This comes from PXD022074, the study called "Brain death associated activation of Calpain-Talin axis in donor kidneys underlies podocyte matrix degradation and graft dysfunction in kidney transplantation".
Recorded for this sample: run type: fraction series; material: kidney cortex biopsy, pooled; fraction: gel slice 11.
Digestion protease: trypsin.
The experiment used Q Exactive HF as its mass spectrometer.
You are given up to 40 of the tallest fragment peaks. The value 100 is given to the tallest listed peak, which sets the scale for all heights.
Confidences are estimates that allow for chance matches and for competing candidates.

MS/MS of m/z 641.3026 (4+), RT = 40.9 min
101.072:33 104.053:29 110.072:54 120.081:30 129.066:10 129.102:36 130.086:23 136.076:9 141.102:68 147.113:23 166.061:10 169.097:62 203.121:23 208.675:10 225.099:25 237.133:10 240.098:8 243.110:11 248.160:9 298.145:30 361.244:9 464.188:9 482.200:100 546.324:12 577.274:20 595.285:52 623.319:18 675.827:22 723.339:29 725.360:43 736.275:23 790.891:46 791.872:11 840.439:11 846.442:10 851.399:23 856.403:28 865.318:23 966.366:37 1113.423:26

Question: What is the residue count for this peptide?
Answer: 22 residues in total.

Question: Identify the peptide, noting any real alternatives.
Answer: HSAGELQQMMVEC(+57.02)SKYHGQLTK (confident)

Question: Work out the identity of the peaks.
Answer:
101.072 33 imm. Q
104.053 29 imm. M
110.072 54 imm. H
120.081 30 none
129.066 10 int AG
129.102 36 y1-H2O+
130.086 23 y1-NH3+
136.076 9 imm. Y
141.102 68 none
147.113 23 y1+
166.061 10 none
169.097 62 none
203.121 23 none
208.675 10 none
225.099 25 b2+
237.133 10 none
240.098 8 none
243.110 11 none
248.160 9 y2+
298.145 30 b6++
361.244 9 y3+
464.188 9 b5-H2O+
482.200 100 b5+
546.324 12 y5+
577.274 20 b6-H2O+
595.285 52 b6+
623.319 18 none
675.827 22 y11++
723.339 29 b7+
725.360 43 y12++
736.275 23 none
790.891 46 none
791.872 11 none
840.439 11 none
846.442 10 y7+
851.399 23 b8+
856.403 28 y14++
865.318 23 none
966.366 37 none
1113.423 26 none

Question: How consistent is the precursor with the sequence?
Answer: The computed m/z is 641.3029; the error is therefore -0.5 ppm.

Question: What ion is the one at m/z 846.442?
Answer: The signal at m/z 846.442 corresponds to y7+, namely the last 7 residues (YHGQLTK), charge 1+.